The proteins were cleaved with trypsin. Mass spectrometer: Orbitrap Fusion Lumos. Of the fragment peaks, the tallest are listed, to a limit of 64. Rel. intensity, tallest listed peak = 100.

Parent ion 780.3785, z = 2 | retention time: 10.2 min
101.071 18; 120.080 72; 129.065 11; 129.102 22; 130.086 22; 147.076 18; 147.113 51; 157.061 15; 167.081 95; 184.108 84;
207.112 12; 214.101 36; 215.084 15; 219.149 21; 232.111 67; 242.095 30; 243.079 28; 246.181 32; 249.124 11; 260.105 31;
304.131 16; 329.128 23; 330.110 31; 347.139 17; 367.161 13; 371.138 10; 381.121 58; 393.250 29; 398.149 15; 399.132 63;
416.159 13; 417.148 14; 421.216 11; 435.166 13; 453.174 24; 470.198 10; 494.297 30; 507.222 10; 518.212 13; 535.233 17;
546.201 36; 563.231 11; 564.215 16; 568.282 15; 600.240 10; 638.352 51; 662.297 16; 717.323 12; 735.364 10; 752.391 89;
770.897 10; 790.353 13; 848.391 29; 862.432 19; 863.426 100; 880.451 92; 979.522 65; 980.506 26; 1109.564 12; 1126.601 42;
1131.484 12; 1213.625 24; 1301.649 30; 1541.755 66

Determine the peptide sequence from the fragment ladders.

The precursor at m/z 780.3785, charge 2+, has a neutral mass of 1558.742 Da.

Here is the y series, read from the C-terminus and starting from water plus a proton (19.018):
y1 147.113: +128.095 = K
y2 246.181: +99.068 = V
y3 393.250: +147.069 = F
y4 494.297: +101.047 = T
y6 638.352: +144.055 = a gap that could be G + S
y7 752.391: +114.039 = N
y8 880.451: +128.060 = Q
y9 979.522: +99.071 = V
y10 1126.601: +147.079 = F
y11 1213.625: +87.024 = S
From the last y ion to the intact peptide (MH+): 346.12 = a gap that could be C(+57.02) + W

b ions read from the N-terminal end; the starting point is a proton (1.007):
b2 260.105: +259.098 = a gap that could be C(+57.02) + V, or M + Q
b3 347.139: +87.034 = S

These steps get as far as <259.098>SSFVQN<144.055>TFVK, leaving the gaps open.

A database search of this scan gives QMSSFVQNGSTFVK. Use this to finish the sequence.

259.098: QM, 259.099 by calculation
144.055: GS, 144.053 by calculation
Total: 1558.745 Da calculated, 1558.742 Da from the precursor.

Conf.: 99%
Interpreted peaks: y1 = 147.11; y2 = 246.18; y3 = 393.25; y4 = 494.30; y6 = 638.35; y7 = 752.39; y8 = 880.45; y9 = 979.52; y10 = 1126.60; y11 = 1213.63; b2 = 260.11; b3 = 347.14; y1-H2O = 129.10; y1-NH3 = 130.09; y7-NH3 = 735.36; y8-H2O = 862.43; y8-NH3 = 863.43; y10-NH3 = 1109.56; b2-H2O = 242.10; b2-NH3 = 243.08; b3-H2O = 329.13; b3-NH3 = 330.11; b4-H2O = 416.16; b4-NH3 = 417.15; b5-H2O = 563.23; b5-NH3 = 564.22; b6-H2O = 662.30; b7-H2O = 790.35; a1 = 101.07; a2 = 232.11; TF internal = 249.12; Imm-F = 120.08